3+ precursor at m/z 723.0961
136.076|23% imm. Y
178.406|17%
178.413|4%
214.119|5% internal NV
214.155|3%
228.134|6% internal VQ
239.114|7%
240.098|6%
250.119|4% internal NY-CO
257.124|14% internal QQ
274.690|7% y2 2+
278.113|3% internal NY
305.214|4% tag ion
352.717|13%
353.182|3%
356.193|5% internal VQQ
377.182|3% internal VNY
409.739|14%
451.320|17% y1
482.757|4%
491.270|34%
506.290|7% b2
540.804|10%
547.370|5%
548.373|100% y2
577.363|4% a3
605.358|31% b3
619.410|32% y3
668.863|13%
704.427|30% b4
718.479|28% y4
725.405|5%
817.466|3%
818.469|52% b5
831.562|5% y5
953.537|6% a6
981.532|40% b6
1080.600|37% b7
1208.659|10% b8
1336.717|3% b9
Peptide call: (tmtpro)-SNVVNYVQQIVAPK(tmtpro)
Confidence: high, 99%
Matched intensity: 77%
Bond coverage: 12 of 13
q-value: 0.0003
Protein's organism: Homo sapiens
Neutral mass: 2166.266 Da
Peptide ends: one end was not made by the enzyme

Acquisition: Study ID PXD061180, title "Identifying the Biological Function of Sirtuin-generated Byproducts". Sample organism: Homo sapiens. The sample: strain: HCT116; material: cell lysate; extract: soluble fraction after 48-58 °C heat gradient; multiplexed treatments: water control, O-acetyl-ADP-ribose, ADP-ribose, nicotinamide, NAD, AMP (1 mM each). The peptides come from proteins digested with trypsin. MS2 spectra: HCD, acquired on Orbitrap Fusion Lumos.